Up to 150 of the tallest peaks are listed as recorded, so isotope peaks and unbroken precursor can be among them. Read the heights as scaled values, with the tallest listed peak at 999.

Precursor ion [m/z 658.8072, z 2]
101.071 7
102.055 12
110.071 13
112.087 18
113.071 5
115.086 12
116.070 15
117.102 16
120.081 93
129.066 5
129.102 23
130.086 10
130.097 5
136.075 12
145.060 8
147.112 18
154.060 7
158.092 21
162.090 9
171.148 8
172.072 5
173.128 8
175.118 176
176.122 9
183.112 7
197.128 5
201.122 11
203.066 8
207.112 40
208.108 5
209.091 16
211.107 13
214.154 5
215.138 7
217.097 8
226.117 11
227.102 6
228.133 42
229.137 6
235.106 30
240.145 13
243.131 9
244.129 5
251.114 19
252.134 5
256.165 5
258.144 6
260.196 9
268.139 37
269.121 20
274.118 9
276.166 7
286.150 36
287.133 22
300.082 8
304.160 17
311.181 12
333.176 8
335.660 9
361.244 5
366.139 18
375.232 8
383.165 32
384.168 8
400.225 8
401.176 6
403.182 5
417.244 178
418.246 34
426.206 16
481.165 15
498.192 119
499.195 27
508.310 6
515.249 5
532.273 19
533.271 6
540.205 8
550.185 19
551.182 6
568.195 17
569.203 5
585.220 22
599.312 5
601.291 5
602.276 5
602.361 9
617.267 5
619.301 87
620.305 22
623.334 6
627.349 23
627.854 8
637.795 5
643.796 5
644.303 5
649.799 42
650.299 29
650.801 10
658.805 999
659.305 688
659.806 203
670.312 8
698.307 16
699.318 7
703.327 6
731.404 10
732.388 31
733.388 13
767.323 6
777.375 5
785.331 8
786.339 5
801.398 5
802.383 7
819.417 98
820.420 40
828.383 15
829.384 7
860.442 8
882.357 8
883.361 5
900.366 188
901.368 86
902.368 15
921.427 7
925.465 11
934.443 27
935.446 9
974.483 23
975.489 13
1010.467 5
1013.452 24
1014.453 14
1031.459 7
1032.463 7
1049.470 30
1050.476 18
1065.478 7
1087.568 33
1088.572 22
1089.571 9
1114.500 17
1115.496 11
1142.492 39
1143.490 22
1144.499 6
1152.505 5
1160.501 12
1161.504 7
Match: [-17.0265]-QRDDSISDIER
Certainty: high, 99%
Elemental formula: C52H85N17O23; Calculated monoisotopic mass: 1315.6004 Da; Precursor mass error: -0.4 ppm; Matched intensity: 80%; Cleavages seen: 9 of 10; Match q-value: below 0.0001; Protein: IP09819p (Dmel\CG15602, Q4QQ70); Location: 206-216; Organism: Drosophila melanogaster; Measured neutral mass: 1315.600 Da; Stretches of unproven order: Q1-R2
Peak identities: 101.071: Q immonium, 102.055: E immonium, 112.087: R-NH3 immonium, 158.092: y1-NH3, 173.128: internal SI-CO, 175.118: y1, 176.122: y1 iso1, 183.112: internal SI-H2O, 201.122: internal SI, 203.066: internal DS, 215.138: internal IE-CO, 240.145: a2, 243.131: internal IE, 251.114: b2-NH3, 268.139: b2, 286.150: y2-H2O, 287.133: y2-NH3, 304.160: y2, 366.139: b3-NH3, 383.165: b3, 384.168: b3 iso1, 403.182: internal DSIS, 417.244: y3, 418.246: y3 iso1, 481.165: b4-NH3, 498.192: b4, 499.195: b4 iso1, 515.249: y4-NH3, 532.273: y4, 533.271: y4 iso1, 568.195: b5-NH3, 569.203: b5-NH3 iso1, 585.220: b5, 601.291: y5-H2O, 602.276: y5-NH3, 619.301: y5, 620.305: y5 iso1, 649.799: precursor-H2O++, 650.299: precursor-H2O++ iso1, 650.801: precursor-H2O++ iso2, 658.805: precursor++, 659.305: precursor++ iso1, 659.806: precursor++ iso2, 670.312: a6, 698.307: b6, 732.388: y6, 733.388: y6 iso1, 767.323: b7-H2O, 802.383: y7-NH3, 819.417: y7, 820.420: y7 iso1, 882.357: b8-H2O, 883.361: b8-H2O iso1, 900.366: b8, 901.368: b8 iso1, 902.368: b8 iso2, 934.443: y8, 935.446: y8 iso1, 1013.452: b9, 1014.453: b9 iso1, 1031.459: y9-H2O, 1032.463: y9-H2O iso1, 1049.470: y9, 1050.476: y9 iso1, 1114.500: a10, 1115.496: a10 iso1, 1142.492: b10, 1143.490: b10 iso1, 1144.499: b10 iso2

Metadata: The sample derives from Drosophila melanogaster. Protease for the digest: trypsin. Instrument and fragmentation method: Q Exactive, HCD.